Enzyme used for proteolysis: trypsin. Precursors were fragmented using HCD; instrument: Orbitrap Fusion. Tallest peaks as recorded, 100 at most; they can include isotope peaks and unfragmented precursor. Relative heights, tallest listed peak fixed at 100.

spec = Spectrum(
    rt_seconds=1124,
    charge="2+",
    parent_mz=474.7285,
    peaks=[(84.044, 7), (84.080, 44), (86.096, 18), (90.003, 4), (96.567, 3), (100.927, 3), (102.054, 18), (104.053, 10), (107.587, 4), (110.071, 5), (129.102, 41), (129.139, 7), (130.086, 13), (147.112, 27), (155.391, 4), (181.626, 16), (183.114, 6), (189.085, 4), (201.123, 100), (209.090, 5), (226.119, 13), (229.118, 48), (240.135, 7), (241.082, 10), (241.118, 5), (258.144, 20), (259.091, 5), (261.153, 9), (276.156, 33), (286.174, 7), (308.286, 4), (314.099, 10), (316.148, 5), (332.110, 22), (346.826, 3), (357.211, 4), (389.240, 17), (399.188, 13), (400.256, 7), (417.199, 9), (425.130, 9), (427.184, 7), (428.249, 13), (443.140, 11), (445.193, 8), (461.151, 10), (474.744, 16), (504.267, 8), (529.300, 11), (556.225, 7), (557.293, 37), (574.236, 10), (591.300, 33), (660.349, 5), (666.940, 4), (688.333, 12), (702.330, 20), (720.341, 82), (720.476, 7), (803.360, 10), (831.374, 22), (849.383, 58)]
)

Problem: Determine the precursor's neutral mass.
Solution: Multiplying (m/z − 1.00728) by 2 gives a neutral mass of 947.442 Da.

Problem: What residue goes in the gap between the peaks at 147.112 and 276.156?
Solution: The gap is 129.044, which matches glutamate (E), residue mass 129.043.

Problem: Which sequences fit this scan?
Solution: VEESDIEK 0.99

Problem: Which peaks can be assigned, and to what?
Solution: imm(E-H2O) at 84.044; imm(K-NH3) at 84.080; imm(L/I) at 86.096; imm(E) at 102.054; y1-H2O at 129.102; y1-NH3 at 130.086; y1 at 147.112; a2 at 201.123; b2 at 229.118; internal-EE-H2O at 241.082; y2-H2O at 258.144; internal-EE at 259.091; y2 at 276.156; internal-ESD-H2O at 314.099; internal-SDI at 316.148; internal-ESD at 332.110; y3 at 389.240; a4 at 417.199; b4-H2O at 427.184; b4 at 445.193; internal-EESD at 461.151; y4 at 504.267; y5 at 591.300; y6-H2O at 702.330; y6 at 720.341; y7-H2O at 831.374; y7 at 849.383

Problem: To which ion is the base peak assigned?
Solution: You are looking at a2 at m/z 201.123, which corresponds to the first 2 residues (VE), charge 1+, minus CO.

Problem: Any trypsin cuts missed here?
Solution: None were missed.

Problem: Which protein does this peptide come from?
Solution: Cytochrome P450 84A1 (CYP84A1, Q42600), residues 359 to 366 (not unique: other genes encoding it, 1).

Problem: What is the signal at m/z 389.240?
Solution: m/z 389.240 represents y3, namely the last 3 residues (IEK), charge 1+.